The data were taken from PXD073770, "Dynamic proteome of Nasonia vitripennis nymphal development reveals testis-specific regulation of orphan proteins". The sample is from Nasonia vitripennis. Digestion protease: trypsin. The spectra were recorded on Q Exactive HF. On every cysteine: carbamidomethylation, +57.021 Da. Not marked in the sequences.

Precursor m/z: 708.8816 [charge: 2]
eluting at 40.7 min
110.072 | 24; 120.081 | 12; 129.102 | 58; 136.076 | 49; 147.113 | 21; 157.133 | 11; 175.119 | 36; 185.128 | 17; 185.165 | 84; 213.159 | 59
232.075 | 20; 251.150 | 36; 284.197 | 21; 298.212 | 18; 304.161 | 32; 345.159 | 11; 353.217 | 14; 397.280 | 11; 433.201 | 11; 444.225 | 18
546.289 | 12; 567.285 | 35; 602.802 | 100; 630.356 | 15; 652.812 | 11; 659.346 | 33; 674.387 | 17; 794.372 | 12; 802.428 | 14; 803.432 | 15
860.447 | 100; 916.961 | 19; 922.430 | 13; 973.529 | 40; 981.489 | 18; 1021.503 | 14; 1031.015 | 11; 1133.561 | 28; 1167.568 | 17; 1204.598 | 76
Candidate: VIACIGEKLEER
Confidence: near certain
Modifications: only the fixed ones | Molecular formula: C60H105N17O20S | Monoisotopic mass: 1415.7443 Da | Explained intensity: 67% | Bonds covered: 11 of 11 | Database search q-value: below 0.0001 | Measured neutral mass: 1415.749 Da
Annotation:
y1	175.119
y2	304.161
y3	433.201
y4	546.289
y5	674.387
y6	803.432
y7	860.447
y8	973.529
y9	1133.561
y9++	567.285
y10	1204.598
y10++	602.802
y11++	659.346
b2	213.159
b3	284.197
b4	444.225
a2	185.165
internal IA-CO	157.133
internal IA	185.128
internal AC	232.075
internal IAC	345.159